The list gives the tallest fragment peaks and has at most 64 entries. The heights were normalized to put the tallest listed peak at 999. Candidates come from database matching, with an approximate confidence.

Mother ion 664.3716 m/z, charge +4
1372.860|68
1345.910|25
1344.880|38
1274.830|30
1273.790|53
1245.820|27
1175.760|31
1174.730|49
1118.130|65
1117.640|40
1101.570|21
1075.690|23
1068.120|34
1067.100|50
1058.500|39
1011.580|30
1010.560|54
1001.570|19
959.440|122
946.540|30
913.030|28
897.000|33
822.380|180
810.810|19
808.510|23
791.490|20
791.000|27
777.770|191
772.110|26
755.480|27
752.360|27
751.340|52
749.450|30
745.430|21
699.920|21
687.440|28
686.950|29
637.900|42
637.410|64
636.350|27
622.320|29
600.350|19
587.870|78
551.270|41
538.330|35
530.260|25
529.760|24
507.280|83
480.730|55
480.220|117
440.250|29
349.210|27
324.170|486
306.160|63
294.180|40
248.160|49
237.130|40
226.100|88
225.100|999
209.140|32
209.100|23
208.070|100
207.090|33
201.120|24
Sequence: SHVPTLQVLRPGLVVVHAEDGTTTK, probability 99%
PTMs: none; Molecular formula: C117H196N34O36; Cleavages seen: 16 of 24; Stretches of unproven order: S1-H2, L9-L13, E19-D20, G21-T22, T24-K25
Annotation:
b2+	225.100
b3+	324.170
y22+++	777.770
y8+	822.380
y9+	959.440
y9++	480.220
y5+	507.280
b3-H2O+	306.160
y19++	1010.560
y7+	751.340
y20++	1067.100
y2+	248.160
y21++	1117.640
y10+	1058.500
b2-H2O+	207.090
y17++	897.000
y18++	946.540
b14++	749.450
PTLQ internal	440.250
y3+	349.210
y10++ isotope	530.260
y10++	529.760
b13++	699.920
y21+++	745.430
y23+++	810.810
y19-H2O++	1001.570

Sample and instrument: The sample was sourced from Rattus norvegicus. Proteins were subjected to digestion with trypsin. Spectrometer: Q Exactive HF-X.